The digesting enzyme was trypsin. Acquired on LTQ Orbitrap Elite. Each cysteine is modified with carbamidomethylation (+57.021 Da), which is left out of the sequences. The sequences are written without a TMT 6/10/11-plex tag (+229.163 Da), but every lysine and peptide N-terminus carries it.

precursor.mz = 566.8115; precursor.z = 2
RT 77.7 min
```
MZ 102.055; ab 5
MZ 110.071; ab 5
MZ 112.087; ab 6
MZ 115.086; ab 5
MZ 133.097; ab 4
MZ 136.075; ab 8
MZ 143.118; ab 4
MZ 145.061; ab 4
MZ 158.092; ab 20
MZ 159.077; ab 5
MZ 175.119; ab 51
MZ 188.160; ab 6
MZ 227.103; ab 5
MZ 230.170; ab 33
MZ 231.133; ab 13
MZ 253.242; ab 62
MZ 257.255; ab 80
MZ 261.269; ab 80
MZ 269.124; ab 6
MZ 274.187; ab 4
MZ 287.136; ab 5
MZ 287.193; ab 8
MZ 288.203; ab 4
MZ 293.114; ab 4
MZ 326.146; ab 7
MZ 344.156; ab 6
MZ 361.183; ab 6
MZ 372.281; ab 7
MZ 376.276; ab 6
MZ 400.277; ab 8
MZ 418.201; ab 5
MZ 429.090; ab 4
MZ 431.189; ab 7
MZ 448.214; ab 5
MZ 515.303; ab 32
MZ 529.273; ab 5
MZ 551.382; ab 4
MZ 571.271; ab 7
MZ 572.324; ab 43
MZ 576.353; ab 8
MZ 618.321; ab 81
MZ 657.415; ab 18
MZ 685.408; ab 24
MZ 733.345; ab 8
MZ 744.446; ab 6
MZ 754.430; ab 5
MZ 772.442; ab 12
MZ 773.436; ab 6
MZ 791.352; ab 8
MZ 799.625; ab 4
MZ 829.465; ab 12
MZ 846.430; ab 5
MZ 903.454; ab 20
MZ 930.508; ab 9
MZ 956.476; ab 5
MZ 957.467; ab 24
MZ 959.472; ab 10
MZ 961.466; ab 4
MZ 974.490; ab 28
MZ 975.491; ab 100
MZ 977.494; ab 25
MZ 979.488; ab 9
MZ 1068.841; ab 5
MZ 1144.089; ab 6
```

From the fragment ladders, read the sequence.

Converting the precursor at m/z 566.8115 (2+) to neutral mass gives 1131.608 Da.

The y series is read from the C-terminus and starts from water plus a proton (19.018):
y1 175.119: +156.101 = R
y? 361.183: +186.064 = a gap that could be W, or A + D, or E + G
y? 448.214: +87.031 = S
y? 618.321: +170.107 = a gap that could be A + V, or G + L/I
y? 733.345: +115.024 = D
y? 846.430: +113.085 = L/I
From the final y ion to the whole peptide (MH+): 286.19 = G with the terminal +229.16

b series, read from the N-terminus, starting from a proton (1.007):
b1 287.193: +286.186 = G with the terminal +229.16
b2 400.277: +113.084 = L/I
b3 515.303: +115.026 = D
b4 572.324: +57.021 = G
b5 685.408: +113.084 = L/I
b6 772.442: +87.034 = S
b7 829.465: +57.023 = G
The whole peptide (MH+ - H2O) lies 285.14 above the last b ion, matching a gap that could be E + R, or V + W

b 829.465 plus y 175.119 differs from the neutral mass plus two protons by 129.04 = E

The sequence assigned to this spectrum is GLDGLSGER, and its computed mass is 1131.609 Da. The mass differences alone cannot distinguish L from I.

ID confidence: 0.99
Identified fragments: 618.321 (y6); 175.119 (y1); 572.324 (b4); 230.170 (intact tag); 515.303 (b3); 685.408 (b5); 158.092 (y1-NH3); 657.415 (a5); 829.465 (b7); 772.442 (b6); 287.193 (b1); 400.277 (b2); 733.345 (y7); 431.189 (y4-NH3); 372.281 (a2); 112.087 (immonium R-NH3); 361.183 (y3); 344.156 (y3-NH3); 744.446 (a6); 846.430 (y8); 287.136 (y2-NH3); 754.430 (b6-H2O); 448.214 (y4); 102.055 (immonium E)